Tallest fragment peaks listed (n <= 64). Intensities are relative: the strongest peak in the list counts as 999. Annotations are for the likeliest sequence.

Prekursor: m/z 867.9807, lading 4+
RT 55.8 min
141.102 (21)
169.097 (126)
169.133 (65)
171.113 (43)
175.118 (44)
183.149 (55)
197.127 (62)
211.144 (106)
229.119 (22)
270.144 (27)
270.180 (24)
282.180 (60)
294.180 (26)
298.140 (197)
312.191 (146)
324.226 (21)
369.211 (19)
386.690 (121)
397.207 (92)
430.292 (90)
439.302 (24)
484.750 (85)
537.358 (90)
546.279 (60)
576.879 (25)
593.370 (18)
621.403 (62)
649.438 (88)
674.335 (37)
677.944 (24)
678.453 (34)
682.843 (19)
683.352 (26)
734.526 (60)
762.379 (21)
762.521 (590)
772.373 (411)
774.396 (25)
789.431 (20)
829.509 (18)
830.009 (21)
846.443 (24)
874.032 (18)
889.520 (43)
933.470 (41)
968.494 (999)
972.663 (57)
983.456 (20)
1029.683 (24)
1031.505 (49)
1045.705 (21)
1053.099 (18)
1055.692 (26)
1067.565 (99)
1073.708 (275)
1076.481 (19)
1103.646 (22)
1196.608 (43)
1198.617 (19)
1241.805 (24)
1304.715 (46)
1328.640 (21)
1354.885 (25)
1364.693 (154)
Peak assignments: y1 = 175.118 | y4 = 546.279 | y6 = 772.373 | y6(2+) = 386.690 | y8 = 968.494 | y8(2+) = 484.750 | y9 = 1067.565 | y10 = 1196.608 | y12 = 1364.693 | b1 = 171.113 | b20(2+) = 1053.099 | y12-NH3(2+) = 674.335 | internal-PA-CO = 141.102 | internal-PA = 169.097 | internal-VP-CO = 169.133 | internal-PL-CO = 183.149 | internal-VP = 197.127 | internal-PL = 211.144 | internal-VE = 229.119 | internal-TPA = 270.144 | internal-LGV = 270.180 | internal-PAI = 282.180 | internal-PVP = 294.180 | internal-EPA = 298.140 | internal-PLT = 312.191 | internal-PLL = 324.226 | internal-PAEV = 397.207
ID: [Acetyl]-KLGVPLLPLTPAIYTGAVEEPAEVPVPEQGWR (confidence 90%)
Modifications: acetylation on the N-terminus; Precursor mass error: +6.7 ppm; Bonds covered: 8 of 31; From protein: Malonate--CoA ligase ACSF3, mitochondrial (ACSF3, Q4G176); Residues: 162-193; Observed mass: 3467.894 Da; Stretches of unproven order: L2-E20, P21-A22, P25-V26, P27-E28, Q29-W31

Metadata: Taxonomy: Homo sapiens. Proteolytic enzyme: trypsin. The data were collected using HCD fragmentation.